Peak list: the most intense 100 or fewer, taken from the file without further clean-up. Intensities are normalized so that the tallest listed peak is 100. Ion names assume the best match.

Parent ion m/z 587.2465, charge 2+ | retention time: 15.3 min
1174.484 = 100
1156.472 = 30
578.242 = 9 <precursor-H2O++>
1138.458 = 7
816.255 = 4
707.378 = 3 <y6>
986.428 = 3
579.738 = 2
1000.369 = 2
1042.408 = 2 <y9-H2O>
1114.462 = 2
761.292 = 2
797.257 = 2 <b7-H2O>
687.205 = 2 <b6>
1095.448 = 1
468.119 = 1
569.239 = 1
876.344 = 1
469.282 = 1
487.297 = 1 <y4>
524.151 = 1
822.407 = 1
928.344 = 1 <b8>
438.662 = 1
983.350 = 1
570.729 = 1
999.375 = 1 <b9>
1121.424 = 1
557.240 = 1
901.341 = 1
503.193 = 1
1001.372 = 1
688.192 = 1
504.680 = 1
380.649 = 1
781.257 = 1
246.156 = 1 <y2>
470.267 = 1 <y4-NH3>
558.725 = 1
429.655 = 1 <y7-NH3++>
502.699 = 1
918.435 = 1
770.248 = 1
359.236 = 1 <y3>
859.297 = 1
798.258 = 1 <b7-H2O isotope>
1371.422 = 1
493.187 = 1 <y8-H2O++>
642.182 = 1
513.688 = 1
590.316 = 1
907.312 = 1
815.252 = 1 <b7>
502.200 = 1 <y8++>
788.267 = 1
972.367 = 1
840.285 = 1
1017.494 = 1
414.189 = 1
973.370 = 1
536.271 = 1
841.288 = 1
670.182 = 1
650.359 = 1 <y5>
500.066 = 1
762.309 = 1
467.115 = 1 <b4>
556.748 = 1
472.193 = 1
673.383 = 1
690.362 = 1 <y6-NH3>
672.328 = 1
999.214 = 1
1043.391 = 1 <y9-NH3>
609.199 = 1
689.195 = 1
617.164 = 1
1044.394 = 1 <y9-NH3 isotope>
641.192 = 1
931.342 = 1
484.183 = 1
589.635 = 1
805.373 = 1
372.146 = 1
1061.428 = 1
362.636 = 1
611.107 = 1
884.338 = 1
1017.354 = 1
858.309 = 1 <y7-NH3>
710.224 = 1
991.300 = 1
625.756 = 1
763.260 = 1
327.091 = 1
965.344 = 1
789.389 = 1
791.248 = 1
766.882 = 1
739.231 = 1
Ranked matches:
#1 IGQDGYQIAR and an iron(III) ion in place of three protons (+52.911 Da), position not fixed by the fragments (confidence 0.40)
Precursor neutral mass: 1172.478 Da

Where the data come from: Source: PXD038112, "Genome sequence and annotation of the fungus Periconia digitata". Sample: Periconia digitata. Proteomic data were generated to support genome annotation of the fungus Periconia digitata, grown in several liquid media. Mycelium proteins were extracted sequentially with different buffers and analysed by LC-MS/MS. Enzyme: trypsin. Data acquired on timsTOF Pro.